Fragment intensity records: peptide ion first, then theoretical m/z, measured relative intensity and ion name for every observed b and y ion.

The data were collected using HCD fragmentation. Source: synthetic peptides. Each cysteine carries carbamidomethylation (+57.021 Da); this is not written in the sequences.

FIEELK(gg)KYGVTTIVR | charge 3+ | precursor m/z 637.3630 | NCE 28
[175.1190, 3] [y1] [261.1598, 22] [b2] [390.2024, 6] [b3] [488.3191, 6] [y4] [518.8111, 3] [y9++] [519.2449, 3] [b4]
[583.3162, 4] [b8++] [589.3668, 18] [y5] [632.3290, 4] [b5] [639.8801, 18] [y10++] [661.3611, 3] [b10++] [688.4352, 5] [y6]
[696.4221, 12] [y11++] [745.4567, 17] [y7] [760.9434, 21] [y12++] [825.4647, 100] [y13++] [874.4669, 4] [b6] [882.0067, 10] [y14++]
[908.5200, 11] [y8] [1036.6150, 6] [y9]

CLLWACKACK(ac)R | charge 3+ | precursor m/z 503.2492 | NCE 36
[175.1190, 14] [y1] [274.1220, 38] [b2] [345.2245, 8] [y2] [352.6972, 12] [y5++] [387.2061, 20] [b3] [432.7126, 37] [y6++]
[468.2311, 43] [y7++] [505.2551, 34] [y3] [561.2708, 44] [y8++] [576.2922, 100] [y4] [617.8128, 21] [y9++] [674.3549, 3] [y10++]
[704.3872, 47] [y5] [864.4178, 59] [y6] [935.4550, 76] [y7] [1121.5343, 11] [y8]

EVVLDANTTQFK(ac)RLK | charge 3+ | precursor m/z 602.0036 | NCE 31
[147.1128, 3] [y1] [229.1183, 20] [b2] [260.1969, 2] [y2] [328.1867, 9] [b3] [416.2980, 7] [y3] [481.7927, 3] [y7++]
[532.3166, 6] [y8++] [586.4035, 5] [y4] [589.3380, 13] [y9++] [624.8566, 44] [y10++] [682.3701, 100] [y11++] [733.4719, 10] [y5]
[738.9121, 90] [y12++] [788.4463, 57] [y13++] [861.5305, 11] [y6] [962.5782, 12] [y7] [1063.6259, 7] [y8] [1177.6688, 4] [y9]
[1248.7059, 2] [y10] [1363.7328, 4] [y11]

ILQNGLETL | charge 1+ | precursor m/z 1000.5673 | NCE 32
[132.1019, 9] [y1] [227.1754, 48] [b2] [233.1496, 11] [y2] [355.2340, 70] [b3] [362.1922, 18] [y3] [469.2769, 20] [b4]
[526.2984, 100] [b5] [639.3824, 25] [b6] [768.4250, 18] [b7] [774.3992, 18] [y7] [869.4727, 12] [b8]

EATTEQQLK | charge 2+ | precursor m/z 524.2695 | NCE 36
[147.1128, 100] [y1] [201.0870, 39] [b2] [260.1969, 50] [y2] [302.1347, 6] [b3] [373.7058, 6] [y6++] [388.2554, 39] [y3]
[516.3140, 39] [y4] [645.3566, 77] [y5] [746.4043, 65] [y6] [847.4520, 52] [y7] [918.4891, 6] [y8]

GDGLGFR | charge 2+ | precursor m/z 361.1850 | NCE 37
[173.0557, 29] [b2] [175.1190, 65] [y1] [230.0771, 9] [b3] [322.1874, 8] [y2] [379.2088, 100] [y3] [492.2929, 10] [y4]
[549.3143, 26] [y5]

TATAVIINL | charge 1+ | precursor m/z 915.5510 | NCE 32
[173.0921, 33] [b2] [246.1448, 18] [y2] [274.1397, 29] [b3] [345.1768, 84] [b4] [444.2453, 100] [b5] [557.3293, 24] [b6]